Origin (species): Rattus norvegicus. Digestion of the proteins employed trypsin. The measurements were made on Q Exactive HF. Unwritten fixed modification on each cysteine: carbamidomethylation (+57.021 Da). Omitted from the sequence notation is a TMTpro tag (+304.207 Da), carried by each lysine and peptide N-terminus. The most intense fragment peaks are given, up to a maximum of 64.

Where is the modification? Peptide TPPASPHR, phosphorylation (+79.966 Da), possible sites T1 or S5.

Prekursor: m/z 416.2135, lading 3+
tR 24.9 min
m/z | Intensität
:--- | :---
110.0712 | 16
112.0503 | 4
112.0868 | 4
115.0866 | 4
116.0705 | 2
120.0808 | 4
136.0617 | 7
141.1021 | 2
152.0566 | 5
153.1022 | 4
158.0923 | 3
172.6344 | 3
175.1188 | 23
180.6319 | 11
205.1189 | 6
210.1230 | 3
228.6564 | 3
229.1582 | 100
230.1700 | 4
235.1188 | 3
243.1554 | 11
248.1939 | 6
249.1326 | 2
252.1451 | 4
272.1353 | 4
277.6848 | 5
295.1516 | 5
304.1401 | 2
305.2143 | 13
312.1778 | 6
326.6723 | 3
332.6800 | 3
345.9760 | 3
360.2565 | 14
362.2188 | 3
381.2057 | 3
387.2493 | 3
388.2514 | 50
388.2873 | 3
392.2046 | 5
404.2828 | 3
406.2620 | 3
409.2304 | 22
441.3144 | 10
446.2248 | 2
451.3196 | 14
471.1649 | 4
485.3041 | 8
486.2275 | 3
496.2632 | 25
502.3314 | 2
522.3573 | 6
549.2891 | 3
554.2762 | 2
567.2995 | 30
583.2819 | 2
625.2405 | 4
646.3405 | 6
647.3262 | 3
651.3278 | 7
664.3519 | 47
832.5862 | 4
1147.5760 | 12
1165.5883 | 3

Modification site T1, peptide T[Phospho]PPASPHR. Fits T1, not S5: y4 at 496.2632, y5 at 567.2995 and y6 at 664.3519.

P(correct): 0.99
Fragment matches: 175.12 = y1, 312.18 = y2, 409.23 = y3, 205.12 = y3(2+), 496.26 = y4, 567.30 = y5, 664.35 = y6, 332.68 = y6(2+), 381.21 = y7(2+), 486.23 = b1, 583.28 = b2, 158.09 = y1-17, 295.15 = y2-17, 392.20 = y3-17, 549.29 = y5-18, 646.34 = y6-18, 647.33 = y6-17, 485.30 = b2-98, 110.07 = imm. H, 112.09 = imm. R-17, 305.21 = cleaved tag